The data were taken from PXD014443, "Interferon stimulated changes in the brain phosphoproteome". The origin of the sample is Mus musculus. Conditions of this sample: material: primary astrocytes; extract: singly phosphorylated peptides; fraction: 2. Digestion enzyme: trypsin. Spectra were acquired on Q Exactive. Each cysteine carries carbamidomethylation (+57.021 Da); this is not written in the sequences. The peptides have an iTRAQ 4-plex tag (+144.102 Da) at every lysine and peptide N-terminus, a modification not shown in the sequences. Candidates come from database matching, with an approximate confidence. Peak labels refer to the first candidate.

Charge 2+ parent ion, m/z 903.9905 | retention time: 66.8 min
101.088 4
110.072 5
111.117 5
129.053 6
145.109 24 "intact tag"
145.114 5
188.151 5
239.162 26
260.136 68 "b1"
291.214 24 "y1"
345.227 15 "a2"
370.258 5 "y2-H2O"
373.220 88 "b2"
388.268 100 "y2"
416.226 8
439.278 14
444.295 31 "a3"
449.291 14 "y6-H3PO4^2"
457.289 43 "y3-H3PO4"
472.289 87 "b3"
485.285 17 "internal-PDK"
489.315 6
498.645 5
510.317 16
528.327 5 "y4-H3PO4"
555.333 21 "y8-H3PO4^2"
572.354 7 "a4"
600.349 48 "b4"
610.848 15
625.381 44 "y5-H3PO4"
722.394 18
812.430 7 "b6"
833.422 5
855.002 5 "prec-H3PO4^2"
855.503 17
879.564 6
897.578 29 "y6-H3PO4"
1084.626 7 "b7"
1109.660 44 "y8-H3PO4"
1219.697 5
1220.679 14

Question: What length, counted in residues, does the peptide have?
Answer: Peptide length = 12 residues.

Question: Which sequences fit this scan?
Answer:
* DLVQPDKPAS[Phospho]PK (confidence 0.99)

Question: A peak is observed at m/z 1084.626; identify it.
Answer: The identity of the m/z 1084.626 peak is b7: the first 7 residues (DLVQPDK), charge 1+.

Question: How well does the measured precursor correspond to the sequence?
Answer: Calc. m/z 903.9900, error +0.6 ppm.